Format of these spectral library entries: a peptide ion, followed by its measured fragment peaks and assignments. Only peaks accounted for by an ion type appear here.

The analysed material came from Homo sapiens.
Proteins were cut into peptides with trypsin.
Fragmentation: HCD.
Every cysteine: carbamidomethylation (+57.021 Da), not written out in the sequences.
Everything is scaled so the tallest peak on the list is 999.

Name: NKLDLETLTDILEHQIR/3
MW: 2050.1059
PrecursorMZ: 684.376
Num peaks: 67
110.071 54 immonium H
175.119 253 y1
187.144 62 int TL-CO
201.123 148 int LD-CO
215.139 93 int TL
217.080 46 int TD
225.135 132 b2-H2O
226.118 610 b2-NH3
229.118 193 int LD
243.146 479 b2
277.164 194 y4^2+
288.203 172 y2
326.171 69 int LET-H2O
330.165 57 int LTD
332.680 72 y5-H2O^2+
338.218 234 b3-H2O
339.199 121 b3-NH3
341.684 46 y5^2+
342.202 86 int LDL
344.181 73 int LET
356.228 471 b3
358.161 101 int DLE
398.225 165 y6^2+
416.261 329 y3
431.214 67 int TLTD
443.250 44 int LTDI
454.228 54 b4-NH3
454.768 214 y7^2+
459.207 104 int DLET
471.253 214 b4
512.280 74 y8^2+
553.320 792 y4
562.806 170 y9^2+
572.295 148 b10^2+
584.339 128 b5
619.347 105 y10^2+
646.363 111 y16^3+
646.695 209 y16^3+ isotope
664.349 71 y5-H2O
669.870 283 y11^2+
678.701 330 precursor-NH3^3+
682.362 954 y5
713.384 184 b6
725.388 103 y12-H2O^2+
734.393 240 y12^2+
778.425 45 y6-NH3
782.426 57 y13-NH3^2+
790.935 260 y13^2+
791.435 278 y13^2+ isotope
795.446 999 y6
814.431 208 b7
839.439 78 y14-H2O^2+
839.940 88 y14-NH3^2+
848.448 722 y14^2+
895.990 96 y15-H2O^2+
904.991 744 y15^2+
905.491 935 y15^2+ isotope
908.530 387 y7
927.511 108 b8
1023.556 529 y8
1107.581 72 y9-NH3
1124.604 739 y9
1143.590 316 b10
1237.686 185 y10
1256.666 91 b11
1338.742 180 y11
1467.782 55 y12
Certainty: 85%

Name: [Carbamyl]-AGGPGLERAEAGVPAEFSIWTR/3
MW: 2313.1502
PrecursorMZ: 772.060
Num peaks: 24
102.056 295 immonium E
120.081 927 immonium F
158.093 281 y1-NH3
159.092 388 immonium W
175.119 920 y1
212.103 295 int GGP
228.135 92 int AGV
259.142 76 y2-NH3
268.166 69 int PGL
276.165 93 y2
298.140 374 int PAE
445.216 181 y3-NH3
462.247 76 y3
662.362 322 y5
809.430 426 y6
938.480 539 y7
981.472 173 b10
1009.507 361 y8
1052.531 71 b11
1081.536 77 a12
1106.562 999 y9
1109.540 434 b12
1180.608 605 a13
1208.596 277 b13
Certainty: 99%